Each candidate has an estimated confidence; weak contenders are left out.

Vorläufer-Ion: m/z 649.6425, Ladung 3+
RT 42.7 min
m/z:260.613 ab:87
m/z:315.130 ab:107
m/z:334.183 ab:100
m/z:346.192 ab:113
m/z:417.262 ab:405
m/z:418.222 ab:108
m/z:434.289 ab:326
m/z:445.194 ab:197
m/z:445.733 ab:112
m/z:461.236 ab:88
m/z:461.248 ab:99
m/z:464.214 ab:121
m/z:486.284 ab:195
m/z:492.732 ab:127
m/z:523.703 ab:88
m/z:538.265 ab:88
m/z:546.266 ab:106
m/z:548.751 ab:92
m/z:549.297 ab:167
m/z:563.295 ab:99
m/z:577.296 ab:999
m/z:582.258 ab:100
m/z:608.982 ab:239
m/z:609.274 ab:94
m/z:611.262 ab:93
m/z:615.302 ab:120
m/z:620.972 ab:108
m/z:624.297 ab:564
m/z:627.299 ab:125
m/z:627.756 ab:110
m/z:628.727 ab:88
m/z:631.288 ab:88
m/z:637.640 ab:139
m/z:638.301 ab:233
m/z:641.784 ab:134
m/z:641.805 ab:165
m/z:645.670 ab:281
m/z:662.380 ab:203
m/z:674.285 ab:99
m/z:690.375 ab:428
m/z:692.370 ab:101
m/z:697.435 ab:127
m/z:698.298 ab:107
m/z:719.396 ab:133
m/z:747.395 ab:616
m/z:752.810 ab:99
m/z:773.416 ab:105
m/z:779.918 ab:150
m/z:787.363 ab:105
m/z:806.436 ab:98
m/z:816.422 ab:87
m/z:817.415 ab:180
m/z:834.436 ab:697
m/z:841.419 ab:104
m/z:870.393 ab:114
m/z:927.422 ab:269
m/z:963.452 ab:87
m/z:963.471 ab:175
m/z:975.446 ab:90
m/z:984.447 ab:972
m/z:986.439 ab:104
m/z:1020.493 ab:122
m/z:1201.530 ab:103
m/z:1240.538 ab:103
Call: RFLC[Carbamidomethyl]LGSEGGT[Dehydrated]YYQGEK (90%)
Elemental formula: C86H127N23O27S
Monoisotopic mass: 1945.8992 Da
Precursor mass error: +3.3 ppm
Bond coverage: 11 of 16
Precursor neutral mass: 1945.906 Da
Order not shown by the fragments: R1-L3, Q14-K17
Assignments:
| m/z | ion |
|---|---|
| 577.296 | b4+ |
| 984.447 | y9+ |
| 834.436 | b7+ |
| 747.395 | b6+ |
| 624.297 | y5+ |
| 690.375 | b5+ |
| 417.262 | b3+ |
| 927.422 | y8+ |
| 662.380 | a5+ |
| 817.415 | b7-NH3+ |
| 963.471 | b8+ |
| 549.297 | a4+ |
| 492.732 | y9++ |
| 1020.493 | b9+ |
| 464.214 | y8++ |
| 870.393 | y7+ |
| 315.130 | int. QGE |
| 787.363 | y6+ |
| 806.436 | a7+ |
| 461.236 | y4+ |
| 816.422 | b7-H2O+ |

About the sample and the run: Biological source: Adineta vaga. The sample: material: whole animal soluble protein extract. Proteolytic enzyme: trypsin. The instrument used was timsTOF Pro.